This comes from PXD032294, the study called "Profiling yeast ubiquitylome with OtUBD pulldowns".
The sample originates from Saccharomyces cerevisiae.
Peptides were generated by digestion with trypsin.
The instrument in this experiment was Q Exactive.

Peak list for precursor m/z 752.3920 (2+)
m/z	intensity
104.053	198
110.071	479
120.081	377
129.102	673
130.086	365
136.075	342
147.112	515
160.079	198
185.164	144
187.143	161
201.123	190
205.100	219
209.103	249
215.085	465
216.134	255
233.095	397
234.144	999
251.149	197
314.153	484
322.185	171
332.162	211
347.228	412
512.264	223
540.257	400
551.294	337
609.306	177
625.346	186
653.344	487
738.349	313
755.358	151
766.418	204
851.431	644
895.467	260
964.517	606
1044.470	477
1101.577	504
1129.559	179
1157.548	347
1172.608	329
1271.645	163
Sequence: MTVAHLIEC[Methylthio]LLSK (0.99)
Formula: C65H114N16O18S3; Precursor error: +2.3 ppm; Backbone bonds with an ion: 11 of 12; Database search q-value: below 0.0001; Organism: Saccharomyces cerevisiae; Measured neutral mass: 1502.769 Da
Matched peaks:
104.053	198	imm(M)
110.071	479	imm(H)
120.081	377	?
129.102	673	y1-H2O
130.086	365	y1-NH3
136.075	342	?
147.112	515	y1
160.079	198	?
185.164	144	?
187.143	161	?
201.123	190	int(TV)
205.100	219	a2
209.103	249	int(AH)
215.085	465	b2-H2O
216.134	255	y2-H2O
233.095	397	b2
234.144	999	y2
251.149	197	int(HL)
314.153	484	b3-H2O
322.185	171	int(AHL)
332.162	211	b3
347.228	412	y3
512.264	223	a5
540.257	400	b5
551.294	337	y9++
609.306	177	y5
625.346	186	a6
653.344	487	b6
738.349	313	y6
755.358	151	?
766.418	204	b7
851.431	644	y7
895.467	260	b8
964.517	606	y8
1044.470	477	b9
1101.577	504	y9
1129.559	179	a10
1157.548	347	b10
1172.608	329	y10
1271.645	163	?